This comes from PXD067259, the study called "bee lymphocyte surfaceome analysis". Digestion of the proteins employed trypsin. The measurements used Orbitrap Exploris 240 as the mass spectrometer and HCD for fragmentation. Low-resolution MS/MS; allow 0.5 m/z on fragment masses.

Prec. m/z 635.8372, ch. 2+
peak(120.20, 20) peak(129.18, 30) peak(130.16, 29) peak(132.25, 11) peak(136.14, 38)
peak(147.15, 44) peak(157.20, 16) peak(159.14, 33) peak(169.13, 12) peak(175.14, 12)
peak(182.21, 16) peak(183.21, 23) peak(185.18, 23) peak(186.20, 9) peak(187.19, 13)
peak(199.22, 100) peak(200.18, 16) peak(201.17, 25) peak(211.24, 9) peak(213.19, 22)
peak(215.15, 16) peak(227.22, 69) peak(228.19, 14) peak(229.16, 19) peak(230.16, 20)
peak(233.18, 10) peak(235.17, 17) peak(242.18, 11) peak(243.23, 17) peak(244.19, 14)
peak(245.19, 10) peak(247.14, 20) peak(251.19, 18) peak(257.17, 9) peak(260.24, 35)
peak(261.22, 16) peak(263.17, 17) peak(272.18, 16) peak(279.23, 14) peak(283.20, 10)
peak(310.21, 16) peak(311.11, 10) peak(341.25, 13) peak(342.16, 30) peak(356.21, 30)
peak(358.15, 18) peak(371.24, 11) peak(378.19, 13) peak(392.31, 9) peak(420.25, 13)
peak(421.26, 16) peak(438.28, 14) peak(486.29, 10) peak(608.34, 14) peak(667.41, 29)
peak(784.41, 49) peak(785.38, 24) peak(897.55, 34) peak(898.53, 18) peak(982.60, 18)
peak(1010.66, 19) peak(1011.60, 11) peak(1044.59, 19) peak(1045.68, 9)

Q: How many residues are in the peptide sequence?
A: Residue count: 10.

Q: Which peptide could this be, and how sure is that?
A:
1) ILDYVTQQYK, probability 99%

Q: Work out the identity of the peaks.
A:
- 129.18: y1-18
- 136.14: imm Y
- 147.15: y1
- 199.22: a2
- 227.22: b2
- 310.21: y2
- 342.16: b3
- 420.25: y3-18
- 421.26: y3-17
- 438.28: y3
- 667.41: y5
- 1044.59: y8
- 1045.68: y8 iso1

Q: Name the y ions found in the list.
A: y1, y2, y3, y5 and y8.

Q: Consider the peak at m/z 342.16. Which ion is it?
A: That's b3 at m/z 342.16, in other words the first 3 residues (ILD), charge 1+.

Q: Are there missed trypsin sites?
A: None.

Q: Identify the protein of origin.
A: Acyl-coenzyme A oxidase (LOC552757, A0A7M7MUI6), residues 337 to 346.